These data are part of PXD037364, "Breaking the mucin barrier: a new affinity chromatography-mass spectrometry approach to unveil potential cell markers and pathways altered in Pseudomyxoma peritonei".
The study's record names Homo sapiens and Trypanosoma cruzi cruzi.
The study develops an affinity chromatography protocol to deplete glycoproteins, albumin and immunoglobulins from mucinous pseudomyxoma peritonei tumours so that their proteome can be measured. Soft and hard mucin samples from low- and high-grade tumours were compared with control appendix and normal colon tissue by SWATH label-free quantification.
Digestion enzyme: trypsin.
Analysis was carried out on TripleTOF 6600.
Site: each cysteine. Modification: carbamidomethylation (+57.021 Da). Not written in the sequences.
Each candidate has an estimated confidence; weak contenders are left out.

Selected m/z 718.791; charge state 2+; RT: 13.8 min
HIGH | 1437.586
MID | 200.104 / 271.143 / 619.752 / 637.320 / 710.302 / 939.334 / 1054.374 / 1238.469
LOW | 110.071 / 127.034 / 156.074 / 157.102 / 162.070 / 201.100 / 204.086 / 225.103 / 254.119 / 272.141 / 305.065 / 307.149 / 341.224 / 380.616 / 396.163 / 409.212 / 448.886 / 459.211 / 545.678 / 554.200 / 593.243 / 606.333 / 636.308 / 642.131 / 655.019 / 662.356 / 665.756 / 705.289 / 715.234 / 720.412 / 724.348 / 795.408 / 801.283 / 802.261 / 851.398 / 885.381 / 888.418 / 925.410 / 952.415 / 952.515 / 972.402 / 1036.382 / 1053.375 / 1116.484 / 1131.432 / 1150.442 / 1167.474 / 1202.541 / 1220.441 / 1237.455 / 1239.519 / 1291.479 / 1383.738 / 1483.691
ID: AQALDHSCSCCK (0.99)
Explained intensity: 16% | Species: Homo sapiens | Residues whose order the peaks leave open: A1-Q2, D5-H6, S7-C8, S9-C10, C11-K12
Peak labels: 110.07 = imm(H) | 200.10 = b2 | 254.12 = b3-NH3 | 271.14 = b3 | 307.15 = y2 | 554.20 = y4 | 636.31 = b6 | 801.28 = y6 | 952.42 = b9-H2O | 1053.38 = y8 | 1220.44 = y10-NH3 | 1237.46 = y10